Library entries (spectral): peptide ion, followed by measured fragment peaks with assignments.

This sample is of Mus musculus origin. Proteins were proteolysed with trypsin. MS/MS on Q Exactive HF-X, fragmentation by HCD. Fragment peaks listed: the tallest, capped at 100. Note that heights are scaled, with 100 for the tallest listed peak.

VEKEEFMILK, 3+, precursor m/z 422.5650
98.061|7.4%
116.071|35.1%
129.102|100.0% = y1-H2O
132.102|37.0%
147.113|43.0% = y1
161.092|42.4%
187.144|32.7% = y3++
201.123|13.0% = a2
226.155|7.8%
240.134|17.7%
242.187|9.1% = y2-H2O
244.165|47.7%
260.197|24.9% = y2
329.218|6.9% = a3
335.218|5.9%
362.243|4.7%
373.281|9.9% = y3
376.154|12.0%
391.245|8.9%
410.277|7.3%
428.287|30.8%
458.330|7.9%
489.236|7.5%
502.334|7.4%
504.323|9.9% = y4
527.356|18.1%
574.805|6.5% = y9-H2O++
585.361|10.3%
598.357|5.9%
615.298|3.1% = b5
616.370|20.7%
631.378|24.0%
651.393|4.1% = y5
658.449|17.5%
668.400|6.5%
715.433|8.0%
732.394|11.2%
762.373|2.5% = b6
776.331|2.8%
780.425|4.0% = y6
889.411|2.4%
891.467|2.2% = y7-H2O
909.473|9.8% = y7
Assignment confidence: very high

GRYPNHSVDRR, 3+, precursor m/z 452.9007
110.072|75.5% = immonium H
112.087|19.2% = immonium R-NH3
129.103|28.5%
166.114|100.0% = y2++
175.119|64.5% = y1
197.104|26.0% = b2-NH3
212.104|4.1% = int(PN)
214.130|12.9% = b2
215.139|3.2%
215.227|8.8%
257.141|2.7%
275.125|3.8%
314.193|9.5% = y2-NH3
331.220|11.4% = y2
349.180|31.3%
363.178|16.0% = b6++
377.196|9.4% = b3
446.898|34.7% = precursor-H2O+++
447.228|61.6% = precursor-NH3+++
519.254|11.7%
572.290|24.3% = y9++
588.291|42.8% = b5
591.793|11.1% = b10++
600.798|16.2%
614.337|8.1% = y5-H2O
615.326|14.9% = y5-NH3
618.322|7.6%
632.347|6.8% = y5
705.351|4.0%
725.339|2.4%
732.359|4.8%
762.377|18.2%
767.337|2.5%
813.369|1.9%
833.413|1.7%
1009.455|3.0% = b9-NH3
1010.443|1.8%
1026.476|18.9% = b9
1043.513|2.8%
Assignment confidence: very high

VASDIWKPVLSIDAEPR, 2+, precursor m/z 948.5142
136.076|14.3%
147.113|12.6%
155.082|31.7%
171.113|10.7% = b2
175.119|14.4% = y1
183.149|20.8%
212.103|25.9%
228.134|22.5%
229.130|27.1%
270.108|19.4%
272.172|24.3% = y2
286.151|21.0%
315.182|18.2%
320.124|39.5%
340.161|35.6%
373.172|20.5% = b4
387.187|16.4% = int(ASDI)
397.180|17.9%
458.261|13.8% = a5
472.251|15.6% = y4
484.289|14.2%
486.255|14.6% = b5
497.770|23.3%
511.251|5.8%
536.258|5.7%
548.257|6.5%
551.252|7.5%
553.289|6.6%
598.334|8.9%
648.312|19.1%
657.320|9.6%
667.347|17.6%
669.367|22.1%
672.337|11.5% = b6
733.394|12.4%
761.395|19.3%
776.409|9.6%
784.396|30.8%
817.941|9.0%
847.458|10.5%
848.434|12.6%
852.419|11.8%
897.476|10.9% = b8
965.983|19.0%
994.531|100.0%
1022.520|13.2%
1051.033|17.3%
1096.599|85.2% = y10
1145.076|27.9%
1187.610|12.1%
1202.108|14.1%
1224.697|13.8% = y11
1230.125|17.7%
1240.629|20.8%
1333.688|10.6%
1335.688|7.9%
1384.705|10.0%
1390.713|7.3%
1400.192|4.7%
1410.772|11.6% = y12
1412.700|24.9%
1510.754|7.9%
1646.814|6.5%
1648.793|2.9%
1816.898|2.0%
Assignment confidence: very high

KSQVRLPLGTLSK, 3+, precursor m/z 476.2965
110.072|32.3%
120.081|28.7%
129.102|100.0% = y1-H2O
130.086|32.9% = y1-NH3
147.113|42.7% = y1
175.119|30.1%
214.970|9.0%
216.135|13.4% = b2
234.145|27.0% = y2
261.156|23.8%
262.152|11.0%
270.145|21.5%
300.184|2.5% = b5++
308.073|5.3%
347.230|4.0% = y3
363.130|5.0%
374.239|9.7%
470.620|19.5% = precursor-NH3+++
505.300|7.5% = y5
531.826|6.9% = b10-H2O++
546.324|19.6%
549.279|10.0%
589.811|8.5%
640.889|11.6% = b12++
649.893|54.2% = y12++
680.296|10.5%
681.305|55.5%
705.307|4.4%
715.432|4.6% = y7
750.323|3.6%
765.380|3.9%
778.322|4.0%
780.329|4.5%
802.321|4.6%
820.332|20.6%
837.358|26.9%
934.554|1.9%
935.542|1.6%
952.551|5.4%
979.607|2.1% = b9
1037.634|4.6%
1062.643|2.5% = b10-H2O
1063.618|4.1% = b10-NH3
1065.638|7.6%
1080.628|3.1%
1152.668|3.1%
Assignment confidence: very high